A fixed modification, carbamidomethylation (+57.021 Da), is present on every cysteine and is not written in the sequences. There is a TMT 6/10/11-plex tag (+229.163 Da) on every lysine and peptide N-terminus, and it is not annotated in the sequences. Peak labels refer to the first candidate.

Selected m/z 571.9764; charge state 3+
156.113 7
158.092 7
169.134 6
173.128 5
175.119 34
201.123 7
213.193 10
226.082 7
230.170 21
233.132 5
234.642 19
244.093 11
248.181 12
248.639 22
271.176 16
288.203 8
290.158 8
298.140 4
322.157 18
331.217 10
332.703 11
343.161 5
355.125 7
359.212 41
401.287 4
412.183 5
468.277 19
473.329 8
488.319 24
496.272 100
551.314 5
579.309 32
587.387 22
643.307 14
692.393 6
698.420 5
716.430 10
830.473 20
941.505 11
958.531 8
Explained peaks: {"y1-NH3": 158.092, "internal SI-CO": 173.128, "y1": 175.119, "internal SI": 201.123, "internal NE-H2O": 226.082, "cleaved tag": 230.170, "internal NE": 244.093, "b2(2+)": 248.639, "y2-NH3": 271.176, "y2": 288.203, "b3(2+)": 322.157, "a1": 331.217, "internal NEV": 343.161, "b1": 359.212, "y3": 401.287, "a2": 468.277, "y4": 488.319, "b2": 496.272, "b3-CH4SO": 579.309, "y5": 587.387, "b3": 643.307, "b4-CH4SO": 692.393, "y6-H2O": 698.420, "y6": 716.430, "y7": 830.473, "y8-NH3": 941.505, "y8": 958.531}
Sequence: EHM(ox)IQNEVSILR
Conf.: confident, 99%
Mods: oxidation on M3
Explained intensity: 82%
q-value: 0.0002
Protein: Serine/threonine-protein kinase DCLK1 (Dclk1, Q9JLM8)
Protein positions: 446-457
Precursor neutral mass: 1712.907 Da
Order taken from the database: none

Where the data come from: The sample was prepared from Mus musculus. Sample details: run type: fraction series; material: hippocampus; time: 12 months of age; extract: RIPA-insoluble fraction (8 M urea, 2% SDS); tmt mix: wild type and N40K transgenic; fraction: 30. Digestion enzyme: trypsin. MS2 spectra: HCD, acquired on Q Exactive HF.